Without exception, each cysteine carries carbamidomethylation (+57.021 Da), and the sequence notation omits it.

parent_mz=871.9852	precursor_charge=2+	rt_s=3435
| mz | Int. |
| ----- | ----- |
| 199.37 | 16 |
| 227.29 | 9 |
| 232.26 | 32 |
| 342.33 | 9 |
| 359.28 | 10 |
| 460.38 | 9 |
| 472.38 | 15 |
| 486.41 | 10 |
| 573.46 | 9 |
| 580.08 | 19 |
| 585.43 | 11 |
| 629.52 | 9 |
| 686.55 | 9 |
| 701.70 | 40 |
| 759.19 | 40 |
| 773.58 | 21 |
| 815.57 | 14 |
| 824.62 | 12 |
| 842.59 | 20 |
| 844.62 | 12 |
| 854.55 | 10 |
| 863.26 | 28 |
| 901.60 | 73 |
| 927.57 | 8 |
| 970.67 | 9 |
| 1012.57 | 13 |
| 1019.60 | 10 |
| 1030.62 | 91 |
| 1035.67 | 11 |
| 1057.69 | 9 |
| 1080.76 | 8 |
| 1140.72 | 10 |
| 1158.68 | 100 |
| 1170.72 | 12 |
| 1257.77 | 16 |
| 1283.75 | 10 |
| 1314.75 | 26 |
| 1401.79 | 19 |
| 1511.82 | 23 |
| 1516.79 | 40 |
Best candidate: LIDSGVKEGASLLLDGR [99%]
Explained intensity: 91%
Cleavages seen: 14 of 16
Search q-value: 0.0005
Taxon: Pogona vitticeps
Measured neutral mass: 1741.956 Da
Stretches of unproven order: L14-D15, G16-R17
Annotated peaks: 199.37 -> a2 | 227.29 -> b2 | 232.26 -> y2 | 342.33 -> b3 | 460.38 -> y4 | 486.41 -> b5 | 573.46 -> y5 | 580.08 -> y11^2+ | 585.43 -> b6 | 629.52 -> y12^2+ | 686.55 -> y6 | 701.70 -> y14^2+ | 759.19 -> y15^2+ | 773.58 -> y7 | 815.57 -> y16^2+ | 824.62 -> b8-H2O | 842.59 -> b8 | 844.62 -> y8 | 863.26 -> precursor-H2O^2+ | 901.60 -> y9 | 970.67 -> b10 | 1012.57 -> y10-H2O | 1030.62 -> y10 | 1057.69 -> b11 | 1140.72 -> y11-H2O | 1158.68 -> y11 | 1170.72 -> b12 | 1257.77 -> y12 | 1283.75 -> b13 | 1314.75 -> y13 | 1401.79 -> y14 | 1511.82 -> b15 | 1516.79 -> y15

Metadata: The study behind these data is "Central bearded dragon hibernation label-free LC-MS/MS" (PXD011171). Organism: Pogona vitticeps. Proteins were proteolysed with trypsin. Instrument of acquisition: Orbitrap Fusion Lumos. MS2 resolution: low (0.5 m/z tolerance).